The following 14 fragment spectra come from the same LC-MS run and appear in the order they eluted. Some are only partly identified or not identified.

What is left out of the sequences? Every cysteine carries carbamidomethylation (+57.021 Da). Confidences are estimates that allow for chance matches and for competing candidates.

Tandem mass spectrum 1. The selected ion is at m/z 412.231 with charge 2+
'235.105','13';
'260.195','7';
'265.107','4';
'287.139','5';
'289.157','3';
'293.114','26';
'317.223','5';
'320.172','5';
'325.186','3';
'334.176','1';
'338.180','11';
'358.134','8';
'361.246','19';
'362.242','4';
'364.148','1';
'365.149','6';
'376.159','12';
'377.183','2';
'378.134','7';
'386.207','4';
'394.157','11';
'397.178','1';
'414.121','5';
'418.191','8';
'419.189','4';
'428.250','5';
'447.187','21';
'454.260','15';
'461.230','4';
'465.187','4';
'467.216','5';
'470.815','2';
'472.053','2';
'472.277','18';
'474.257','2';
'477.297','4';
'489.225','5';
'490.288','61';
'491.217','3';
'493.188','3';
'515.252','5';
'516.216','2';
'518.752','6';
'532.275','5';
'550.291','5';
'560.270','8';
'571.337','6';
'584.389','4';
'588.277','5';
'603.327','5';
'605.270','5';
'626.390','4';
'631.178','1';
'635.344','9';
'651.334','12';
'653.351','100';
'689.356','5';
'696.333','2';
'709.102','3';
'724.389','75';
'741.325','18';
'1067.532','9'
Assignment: VAYETLK
Est. probability: 0.99
Protein: YceI-like domain-containing protein (SAMN05444388_101123, A0A1M5FVS6) | Residues: 92-98 | Observed mass: 822.447 Da
Fragment assignments:
- y2 +LK, 260.195
- y3 +T, 361.246
- y4 +E, 490.288
- y5 +Y, 653.351
- y6 +A, 724.389
- b3 +VAY, 334.176
- y4-H2O, 472.277
- y5-H2O, 635.344
- int(YE), 293.114
- int(AYE), 364.148

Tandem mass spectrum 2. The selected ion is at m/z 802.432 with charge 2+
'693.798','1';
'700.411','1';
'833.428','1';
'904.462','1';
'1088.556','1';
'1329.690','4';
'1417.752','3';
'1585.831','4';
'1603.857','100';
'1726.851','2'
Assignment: VSGQTGFRAPSLQQK
Est. probability: 0.90
Protein: Iron complex outermembrane recepter protein (SAMN05444388_101451, A0A1M5GK54) | Residues: 607-621 | Observed mass: 1602.849 Da
Fragment assignments:
- y13, 1417.752
- b8, 833.428
- b9 +A, 904.462
- b11 +PS, 1088.556
- b13 +LQ, 1329.690
- precursor, 1603.857

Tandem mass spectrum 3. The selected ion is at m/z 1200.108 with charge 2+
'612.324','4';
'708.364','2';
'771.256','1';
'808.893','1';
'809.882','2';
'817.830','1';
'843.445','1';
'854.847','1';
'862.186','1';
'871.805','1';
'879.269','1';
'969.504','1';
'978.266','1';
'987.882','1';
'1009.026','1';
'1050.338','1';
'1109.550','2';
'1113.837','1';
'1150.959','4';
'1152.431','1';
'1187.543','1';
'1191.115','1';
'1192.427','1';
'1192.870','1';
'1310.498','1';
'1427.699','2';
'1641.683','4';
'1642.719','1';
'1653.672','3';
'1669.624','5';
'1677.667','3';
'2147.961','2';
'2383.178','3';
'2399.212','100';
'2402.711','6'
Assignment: TPSVVQQTQASPSNPNTVLSDTK
Est. probability: 0.60
Observed mass: 2398.201 Da
Fragment assignments:
- b6, 612.324
- b9 +QTQ, 969.504
- b11-H2O, 1109.550
- precursor-H2O(2+), 1191.115
- precursor, 2399.212

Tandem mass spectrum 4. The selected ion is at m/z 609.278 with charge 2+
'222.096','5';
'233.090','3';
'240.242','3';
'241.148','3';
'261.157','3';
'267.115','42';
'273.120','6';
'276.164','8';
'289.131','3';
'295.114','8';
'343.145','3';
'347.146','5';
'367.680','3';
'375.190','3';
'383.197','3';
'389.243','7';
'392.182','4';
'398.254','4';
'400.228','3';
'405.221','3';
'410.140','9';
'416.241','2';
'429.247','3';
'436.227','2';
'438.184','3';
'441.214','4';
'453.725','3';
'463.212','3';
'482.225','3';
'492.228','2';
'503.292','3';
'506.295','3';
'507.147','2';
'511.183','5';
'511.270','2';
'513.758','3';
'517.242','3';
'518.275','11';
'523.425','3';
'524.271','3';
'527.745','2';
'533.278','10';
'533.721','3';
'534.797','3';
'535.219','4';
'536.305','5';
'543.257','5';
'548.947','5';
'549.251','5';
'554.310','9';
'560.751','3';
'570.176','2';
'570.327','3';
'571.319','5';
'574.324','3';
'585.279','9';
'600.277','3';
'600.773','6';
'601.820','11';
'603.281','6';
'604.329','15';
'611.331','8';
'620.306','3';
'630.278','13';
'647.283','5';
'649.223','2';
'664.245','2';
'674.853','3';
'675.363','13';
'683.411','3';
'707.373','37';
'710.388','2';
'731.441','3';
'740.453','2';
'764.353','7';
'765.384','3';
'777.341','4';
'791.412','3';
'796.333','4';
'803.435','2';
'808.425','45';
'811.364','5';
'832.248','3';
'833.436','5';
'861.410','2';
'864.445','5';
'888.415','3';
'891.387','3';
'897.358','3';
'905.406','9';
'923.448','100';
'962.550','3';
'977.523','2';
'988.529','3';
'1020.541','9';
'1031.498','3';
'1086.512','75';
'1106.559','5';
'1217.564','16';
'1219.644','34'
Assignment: MYDTGNFLEK
Est. probability: 0.99
Protein: SbsA Ig-like domain-containing protein (BKM63_04510, A0A1J7BXW1) | Residues: 499-508 | Observed mass: 1216.541 Da
Fragment assignments:
- y3 +LEK, 389.243
- y4 +F, 536.305
- y6 +GN, 707.373
- y7 +T, 808.425
- y8 +D, 923.448
- y9 +Y, 1086.512
- b2 +MY, 295.114
- b3 +D, 410.140
- b4 +T, 511.183
- b6-H2O, 664.245
- a2, 267.115
- precursor-H2O(2+), 600.277
- precursor-NH3(2+), 600.773
- int(TGN), 273.120

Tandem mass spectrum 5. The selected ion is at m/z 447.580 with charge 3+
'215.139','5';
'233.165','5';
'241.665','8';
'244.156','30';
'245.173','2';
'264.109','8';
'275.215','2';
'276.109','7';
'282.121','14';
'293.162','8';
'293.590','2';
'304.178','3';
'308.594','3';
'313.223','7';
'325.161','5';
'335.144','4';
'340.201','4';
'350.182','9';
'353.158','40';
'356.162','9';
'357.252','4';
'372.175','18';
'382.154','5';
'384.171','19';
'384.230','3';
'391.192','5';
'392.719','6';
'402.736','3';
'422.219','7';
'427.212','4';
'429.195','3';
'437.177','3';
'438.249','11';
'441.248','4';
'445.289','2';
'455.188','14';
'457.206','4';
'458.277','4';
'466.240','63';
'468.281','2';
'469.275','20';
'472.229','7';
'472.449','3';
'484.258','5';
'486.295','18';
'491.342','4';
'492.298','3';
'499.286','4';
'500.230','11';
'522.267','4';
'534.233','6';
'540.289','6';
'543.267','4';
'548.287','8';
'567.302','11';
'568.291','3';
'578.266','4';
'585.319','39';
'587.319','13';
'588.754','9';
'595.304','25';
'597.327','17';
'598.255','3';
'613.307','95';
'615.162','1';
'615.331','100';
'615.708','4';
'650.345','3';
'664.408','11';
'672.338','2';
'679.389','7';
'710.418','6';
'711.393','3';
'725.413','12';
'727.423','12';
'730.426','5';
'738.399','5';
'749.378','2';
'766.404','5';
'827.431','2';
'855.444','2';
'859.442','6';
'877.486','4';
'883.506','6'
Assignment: SGHALFIEELPK
Est. probability: 0.99
Protein: Alpha/beta hydrolase fold protein (Fjoh_3736, A5FDH2) | Residues: 284-295 | Observed mass: 1339.718 Da
Fragment assignments:
- y3 +LPK, 357.252
- y4 +E, 486.295
- y5 +E, 615.331
- y7(2+) +FI, 438.249
- b3 +SGH, 282.121
- b4 +A, 353.158
- b5 +L, 466.240
- b6 +F, 613.307
- b8 +IE, 855.444
- y4-H2O, 468.281
- y4-NH3, 469.275
- y5-H2O, 597.327
- y6-H2O, 710.418
- y6-NH3, 711.393
- b3-H2O, 264.109
- b4-H2O, 335.144
- b6-H2O, 595.304
- b10-H2O(2+), 540.289
- a4, 325.161
- a6, 585.319
- int(IEE), 372.175

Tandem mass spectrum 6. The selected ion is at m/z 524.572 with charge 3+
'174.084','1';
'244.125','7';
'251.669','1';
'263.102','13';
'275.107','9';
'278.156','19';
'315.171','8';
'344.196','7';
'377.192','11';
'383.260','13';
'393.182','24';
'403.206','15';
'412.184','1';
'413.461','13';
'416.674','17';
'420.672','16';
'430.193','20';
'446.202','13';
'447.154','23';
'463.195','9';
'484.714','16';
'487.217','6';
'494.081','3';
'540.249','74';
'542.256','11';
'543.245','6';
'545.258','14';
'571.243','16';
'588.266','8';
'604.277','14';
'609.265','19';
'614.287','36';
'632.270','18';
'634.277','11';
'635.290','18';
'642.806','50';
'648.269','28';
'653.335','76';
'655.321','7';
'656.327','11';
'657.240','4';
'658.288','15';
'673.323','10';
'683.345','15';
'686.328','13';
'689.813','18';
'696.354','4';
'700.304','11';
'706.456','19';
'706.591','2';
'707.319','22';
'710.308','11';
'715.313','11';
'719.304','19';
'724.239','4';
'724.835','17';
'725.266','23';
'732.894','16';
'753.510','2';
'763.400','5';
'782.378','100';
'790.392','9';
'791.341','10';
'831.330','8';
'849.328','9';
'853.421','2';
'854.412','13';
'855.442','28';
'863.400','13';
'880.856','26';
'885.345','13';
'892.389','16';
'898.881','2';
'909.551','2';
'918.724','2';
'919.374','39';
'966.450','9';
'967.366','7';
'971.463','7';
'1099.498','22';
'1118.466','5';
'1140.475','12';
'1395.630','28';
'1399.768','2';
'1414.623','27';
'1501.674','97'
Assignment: ASEGKDMAELFDMK
Est. probability: 0.99
Protein: Dihydroorotase (SAMN05444388_105193, A0A1M5P0L5) | Residues: 129-142 | Observed mass: 1570.694 Da
Fragment assignments:
- y2 +MK, 278.156
- y3 +D, 393.182
- y4 +F, 540.249
- y5 +L, 653.335
- y6 +E, 782.378
- y7 +A, 853.421
- y9 +DM, 1099.498
- y10(2+) +K, 614.287
- y11(2+) +G, 642.806
- y12(2+) +E, 707.319
- b6, 588.266
- b7 +M, 719.304
- b9 +AE, 919.374
- y8-H2O, 966.450
- y12-H2O, 1395.630
- b6-NH3, 571.243
- int(EGKD), 430.193
- int(DMAE), 447.154

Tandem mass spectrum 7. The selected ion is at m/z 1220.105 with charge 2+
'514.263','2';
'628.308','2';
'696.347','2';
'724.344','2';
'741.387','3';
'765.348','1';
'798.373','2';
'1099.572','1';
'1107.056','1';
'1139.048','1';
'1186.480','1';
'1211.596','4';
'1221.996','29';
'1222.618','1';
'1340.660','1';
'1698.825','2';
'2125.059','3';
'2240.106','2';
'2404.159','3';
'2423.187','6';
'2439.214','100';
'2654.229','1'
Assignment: SINQANIGSNLNNTLSSSISYNK
Est. probability: 0.60
Observed mass: 2438.195 Da
Fragment assignments:
- y10, 1099.572
- y16, 1698.825
- y20, 2125.059
- b5, 514.263
- b6 +N, 628.308
- b7 +I, 741.387
- b13, 1340.660
- precursor-NH3(2+), 1211.596
- precursor, 2439.214

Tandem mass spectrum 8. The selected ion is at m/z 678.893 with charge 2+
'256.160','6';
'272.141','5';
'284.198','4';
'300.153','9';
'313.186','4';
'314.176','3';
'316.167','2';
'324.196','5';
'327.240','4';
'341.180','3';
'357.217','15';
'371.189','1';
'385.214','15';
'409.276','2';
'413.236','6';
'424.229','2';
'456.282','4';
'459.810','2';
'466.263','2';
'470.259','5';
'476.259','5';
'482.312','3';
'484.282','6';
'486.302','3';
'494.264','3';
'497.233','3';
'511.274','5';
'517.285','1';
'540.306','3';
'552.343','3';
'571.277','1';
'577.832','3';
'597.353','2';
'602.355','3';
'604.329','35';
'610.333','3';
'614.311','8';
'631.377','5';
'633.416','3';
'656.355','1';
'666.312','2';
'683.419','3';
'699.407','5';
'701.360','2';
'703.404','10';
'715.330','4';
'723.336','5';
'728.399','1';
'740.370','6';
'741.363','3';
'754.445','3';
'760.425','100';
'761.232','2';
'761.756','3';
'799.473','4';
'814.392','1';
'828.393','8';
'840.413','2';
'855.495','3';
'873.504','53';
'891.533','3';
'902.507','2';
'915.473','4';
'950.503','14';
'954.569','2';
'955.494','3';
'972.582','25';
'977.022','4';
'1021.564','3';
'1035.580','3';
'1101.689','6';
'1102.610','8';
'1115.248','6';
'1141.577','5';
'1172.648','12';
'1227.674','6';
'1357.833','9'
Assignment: AIAEVLGVSAEGIK
Est. probability: 0.90
Protein: DNA-binding transcriptional regulator, XRE-family HTH domain (SAMN05444388_101784, A0A1M5HBE0) | Residues: 55-68 | Observed mass: 1355.771 Da
Fragment assignments:
- y6, 604.329
- y7 +V, 703.404
- y8 +G, 760.425
- y9 +L, 873.504
- y10 +V, 972.582
- y12 +AE, 1172.648
- b4, 385.214
- b5 +V, 484.282
- b6 +L, 597.353
- y9-H2O, 855.495
- y10-H2O, 954.569
- y12-H2O(2+), 577.832
- b5-H2O, 466.263
- a4, 357.217
- a5, 456.282
- int(IAE), 314.176

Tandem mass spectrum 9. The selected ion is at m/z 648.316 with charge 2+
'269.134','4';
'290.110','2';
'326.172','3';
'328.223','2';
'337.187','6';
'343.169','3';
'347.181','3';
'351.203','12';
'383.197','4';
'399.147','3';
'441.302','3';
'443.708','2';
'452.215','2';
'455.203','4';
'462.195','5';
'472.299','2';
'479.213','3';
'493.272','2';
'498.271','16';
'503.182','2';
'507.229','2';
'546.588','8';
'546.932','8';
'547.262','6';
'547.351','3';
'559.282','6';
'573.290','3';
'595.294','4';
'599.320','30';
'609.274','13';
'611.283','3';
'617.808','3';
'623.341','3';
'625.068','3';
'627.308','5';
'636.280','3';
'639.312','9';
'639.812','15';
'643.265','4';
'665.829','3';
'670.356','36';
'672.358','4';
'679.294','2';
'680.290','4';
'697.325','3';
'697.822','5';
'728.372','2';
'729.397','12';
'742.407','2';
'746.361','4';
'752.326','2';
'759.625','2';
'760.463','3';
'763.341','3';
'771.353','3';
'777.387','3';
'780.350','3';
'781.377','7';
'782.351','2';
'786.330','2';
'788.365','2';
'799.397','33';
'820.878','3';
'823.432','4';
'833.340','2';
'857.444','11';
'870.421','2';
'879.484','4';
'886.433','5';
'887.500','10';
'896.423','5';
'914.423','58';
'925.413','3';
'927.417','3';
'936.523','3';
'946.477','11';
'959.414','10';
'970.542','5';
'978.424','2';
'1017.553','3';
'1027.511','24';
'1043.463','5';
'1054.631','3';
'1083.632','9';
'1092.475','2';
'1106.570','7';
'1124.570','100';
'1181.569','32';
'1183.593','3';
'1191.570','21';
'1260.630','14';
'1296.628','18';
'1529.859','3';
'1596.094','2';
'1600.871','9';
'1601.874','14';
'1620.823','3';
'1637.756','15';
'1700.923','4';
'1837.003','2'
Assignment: NGPLDEATFFGK
Est. probability: 0.99
Protein: Iron complex outermembrane recepter protein (SAMN05444388_105210, A0A1M5P2F0) | Residues: 800-811 | Observed mass: 1294.617 Da
Fragment assignments:
- y3 +FGK, 351.203
- y4 +F, 498.271
- y5 +T, 599.320
- y6 +A, 670.356
- y7 +E, 799.397
- y8 +D, 914.423
- y9 +L, 1027.511
- y10 +P, 1124.570
- y11 +G, 1181.569
- b7, 697.325
- y8-H2O, 896.423
- b7-NH3, 680.290
- b8-H2O, 780.350
- b9-H2O, 927.417
- precursor-H2O(2+), 639.312
- precursor-NH3(2+), 639.812
- int(PLD), 326.172

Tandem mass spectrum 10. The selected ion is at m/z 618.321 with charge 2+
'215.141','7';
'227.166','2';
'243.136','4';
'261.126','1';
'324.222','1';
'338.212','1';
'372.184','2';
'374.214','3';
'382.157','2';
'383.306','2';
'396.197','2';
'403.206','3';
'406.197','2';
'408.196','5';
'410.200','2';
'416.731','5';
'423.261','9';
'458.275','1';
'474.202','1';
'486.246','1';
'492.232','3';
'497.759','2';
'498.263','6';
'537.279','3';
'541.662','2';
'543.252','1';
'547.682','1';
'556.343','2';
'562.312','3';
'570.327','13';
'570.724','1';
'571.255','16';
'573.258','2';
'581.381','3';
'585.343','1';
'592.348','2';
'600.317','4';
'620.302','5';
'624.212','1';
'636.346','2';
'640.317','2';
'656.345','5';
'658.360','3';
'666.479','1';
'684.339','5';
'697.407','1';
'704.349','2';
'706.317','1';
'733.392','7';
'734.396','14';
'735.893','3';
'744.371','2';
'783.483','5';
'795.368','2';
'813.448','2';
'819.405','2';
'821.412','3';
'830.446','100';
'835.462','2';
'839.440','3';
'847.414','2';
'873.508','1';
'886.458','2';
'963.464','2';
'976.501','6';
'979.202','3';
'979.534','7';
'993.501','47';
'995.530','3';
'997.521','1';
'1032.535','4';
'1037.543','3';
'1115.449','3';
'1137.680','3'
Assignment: EIYPYFYLK
Est. probability: 0.99
Protein: Molecular chaperone HSP90 family-like protein (Fjoh_2572, A5FGS4) | Residues: 665-673 | Observed mass: 1234.627 Da
Fragment assignments:
- y3 +YLK, 423.261
- y4 +F, 570.327
- y5 +Y, 733.392
- y6 +P, 830.446
- y7 +Y, 993.501
- b2 +EI, 243.136
- b3 +Y, 406.197
- b6-H2O, 795.368
- a2, 215.141
- int(YFY), 474.202
- int(YPYF), 571.255
- int(PYFYL), 684.339

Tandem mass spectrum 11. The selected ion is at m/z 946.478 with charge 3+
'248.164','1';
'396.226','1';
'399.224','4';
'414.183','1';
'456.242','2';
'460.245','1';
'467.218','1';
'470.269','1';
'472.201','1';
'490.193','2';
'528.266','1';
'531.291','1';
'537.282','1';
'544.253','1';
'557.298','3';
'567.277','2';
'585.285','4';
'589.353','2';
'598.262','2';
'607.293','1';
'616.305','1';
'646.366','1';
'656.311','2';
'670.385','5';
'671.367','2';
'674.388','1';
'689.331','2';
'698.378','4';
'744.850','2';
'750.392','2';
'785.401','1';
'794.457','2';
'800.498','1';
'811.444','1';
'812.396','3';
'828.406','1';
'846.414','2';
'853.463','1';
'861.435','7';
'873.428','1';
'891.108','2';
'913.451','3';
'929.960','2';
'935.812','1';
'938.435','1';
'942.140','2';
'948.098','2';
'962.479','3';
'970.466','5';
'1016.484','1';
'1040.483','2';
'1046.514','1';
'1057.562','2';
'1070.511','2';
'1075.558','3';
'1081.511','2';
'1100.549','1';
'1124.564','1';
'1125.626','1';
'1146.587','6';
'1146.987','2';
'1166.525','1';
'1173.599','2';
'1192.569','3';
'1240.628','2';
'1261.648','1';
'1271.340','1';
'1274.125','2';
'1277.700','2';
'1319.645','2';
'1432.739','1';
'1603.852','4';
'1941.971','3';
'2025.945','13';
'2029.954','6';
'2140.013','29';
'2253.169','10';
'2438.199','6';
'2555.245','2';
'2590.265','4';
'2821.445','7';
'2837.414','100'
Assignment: LGLDGELLSDSASFNTAALTGESKPDTK
Est. probability: 0.99
Observed mass: 2836.412 Da
Fragment assignments:
- y2 +TK, 248.164
- y4 +PD, 460.245
- y8, 861.435
- y9 +T, 962.479
- y10 +L, 1075.558
- y11 +A, 1146.587
- y14 +NTA, 1432.739
- y19(2+), 970.466
- y21 +LS, 2140.013
- y21(2+), 1070.511
- y22 +L, 2253.169
- b4, 399.224
- b5 +G, 456.242
- b6 +E, 585.285
- b7 +L, 698.378
- b8 +L, 811.444
- b11 +SDS, 1100.549
- b26, 2590.265
- y10-H2O, 1057.562
- b6-H2O, 567.277
- b13-H2O, 1240.628
- precursor, 2837.414

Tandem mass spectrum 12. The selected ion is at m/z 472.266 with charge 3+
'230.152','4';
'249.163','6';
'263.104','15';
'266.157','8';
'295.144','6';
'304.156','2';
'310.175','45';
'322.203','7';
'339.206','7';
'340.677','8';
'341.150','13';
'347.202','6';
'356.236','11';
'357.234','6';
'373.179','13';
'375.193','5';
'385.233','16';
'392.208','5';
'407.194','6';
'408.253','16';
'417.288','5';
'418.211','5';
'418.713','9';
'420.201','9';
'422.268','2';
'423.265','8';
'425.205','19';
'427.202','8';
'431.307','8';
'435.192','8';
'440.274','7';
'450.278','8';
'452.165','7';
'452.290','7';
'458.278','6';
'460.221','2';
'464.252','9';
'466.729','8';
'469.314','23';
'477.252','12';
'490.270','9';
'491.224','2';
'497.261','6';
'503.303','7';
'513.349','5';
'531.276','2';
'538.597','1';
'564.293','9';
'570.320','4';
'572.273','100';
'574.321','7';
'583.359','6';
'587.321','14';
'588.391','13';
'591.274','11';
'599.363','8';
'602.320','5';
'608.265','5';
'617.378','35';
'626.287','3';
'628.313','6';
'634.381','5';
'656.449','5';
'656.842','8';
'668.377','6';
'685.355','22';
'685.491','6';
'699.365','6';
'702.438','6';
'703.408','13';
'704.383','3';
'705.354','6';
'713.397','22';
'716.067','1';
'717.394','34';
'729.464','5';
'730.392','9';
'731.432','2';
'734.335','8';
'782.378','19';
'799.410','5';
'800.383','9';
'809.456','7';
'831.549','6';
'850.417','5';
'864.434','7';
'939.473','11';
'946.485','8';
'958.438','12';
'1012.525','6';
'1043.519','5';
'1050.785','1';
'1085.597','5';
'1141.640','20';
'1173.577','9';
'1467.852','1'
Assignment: LKNIFNIFDYK
Est. probability: 0.99
Protein: Polyphosphate kinase (ppk, A0A1M5IBI1) | Residues: 206-216 | Observed mass: 1413.776 Da
Fragment assignments:
- y2 +YK, 310.175
- y3 +D, 425.205
- y4 +F, 572.273
- y5 +I, 685.355
- y6 +N, 799.410
- y7 +F, 946.485
- y9 +NI, 1173.577
- b3 +LKN, 356.236
- b4 +I, 469.314
- y3-H2O, 407.194
- y6-NH3, 782.378
- b3-NH3, 339.206
- b4-NH3, 452.290
- b5-NH3, 599.363
- b6-NH3, 713.397

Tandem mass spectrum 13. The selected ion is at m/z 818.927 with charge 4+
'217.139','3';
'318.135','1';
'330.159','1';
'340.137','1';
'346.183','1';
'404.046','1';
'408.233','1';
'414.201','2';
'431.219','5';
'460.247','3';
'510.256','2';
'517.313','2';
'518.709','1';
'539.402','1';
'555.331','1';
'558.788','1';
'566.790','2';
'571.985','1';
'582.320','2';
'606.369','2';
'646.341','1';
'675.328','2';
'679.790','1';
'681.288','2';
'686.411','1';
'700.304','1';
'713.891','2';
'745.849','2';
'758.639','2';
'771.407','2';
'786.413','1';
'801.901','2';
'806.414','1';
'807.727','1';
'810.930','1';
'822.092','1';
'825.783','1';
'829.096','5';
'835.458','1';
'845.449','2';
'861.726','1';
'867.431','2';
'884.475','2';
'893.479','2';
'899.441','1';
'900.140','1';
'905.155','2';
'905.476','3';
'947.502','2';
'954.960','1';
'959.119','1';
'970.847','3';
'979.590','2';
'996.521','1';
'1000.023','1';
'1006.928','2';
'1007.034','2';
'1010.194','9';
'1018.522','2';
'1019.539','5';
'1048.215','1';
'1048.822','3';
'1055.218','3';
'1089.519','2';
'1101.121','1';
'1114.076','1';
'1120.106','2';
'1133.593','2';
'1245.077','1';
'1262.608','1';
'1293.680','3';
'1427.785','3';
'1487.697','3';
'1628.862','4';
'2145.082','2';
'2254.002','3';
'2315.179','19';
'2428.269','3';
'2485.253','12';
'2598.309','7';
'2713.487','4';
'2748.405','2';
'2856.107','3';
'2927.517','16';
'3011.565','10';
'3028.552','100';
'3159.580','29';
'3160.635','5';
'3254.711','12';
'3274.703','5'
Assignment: IMTSELLGLGLLDKADVQNENPEWPAYKK
Est. probability: 0.90
Protein: Xaa-Pro aminopeptidase (SAMN05444388_109128, A0A1M5S5B0) | Residues: 323-351 | Observed mass: 3271.679 Da
Fragment assignments:
- y5, 606.369
- y8 +PEW, 1018.522
- y9(2+) +N, 566.790
- y13(2+), 801.901
- y18, 2145.082
- y20 +GL, 2315.179
- y21 +L, 2428.269
- y22 +G, 2485.253
- y22(3+), 829.096
- y23 +L, 2598.309
- y25(3+) +EL, 947.502
- y26 +S, 2927.517
- y27 +T, 3028.552
- y27(3+), 1010.194
- y28 +M, 3159.580
- b3 +IMT, 346.183
- b6 +SEL, 675.328
- b8 +LG, 845.449
- y27-NH3, 3011.565
- a2, 217.139
- int(ADVQ), 414.201

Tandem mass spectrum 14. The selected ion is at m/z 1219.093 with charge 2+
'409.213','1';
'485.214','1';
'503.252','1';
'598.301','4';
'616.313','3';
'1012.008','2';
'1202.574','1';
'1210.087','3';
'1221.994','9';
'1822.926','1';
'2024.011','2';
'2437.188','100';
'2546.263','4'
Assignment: NGMISLPDTSGTNIDVQIFDTAK
Est. probability: 0.60
Observed mass: 2436.171 Da
Fragment assignments:
- b6, 616.313
- b5-H2O, 485.214
- b6-H2O, 598.301
- precursor-H2O(2+), 1210.087
- precursor, 2437.188

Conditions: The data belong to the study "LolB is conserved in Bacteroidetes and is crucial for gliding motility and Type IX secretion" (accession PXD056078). The specimen is from Flavobacterium johnsoniae. Membranes pelleted by ultracentrifugation, inner membrane solubilized with N-lauroylsarcosine; FASP trypsin digestion; nanoElute2 60 min gradient, C18 25 cm column; timsTOF Pro PASEF; PEAKS label-free quantification. Cleavage enzyme: trypsin. The peptides were measured on timsTOF Pro.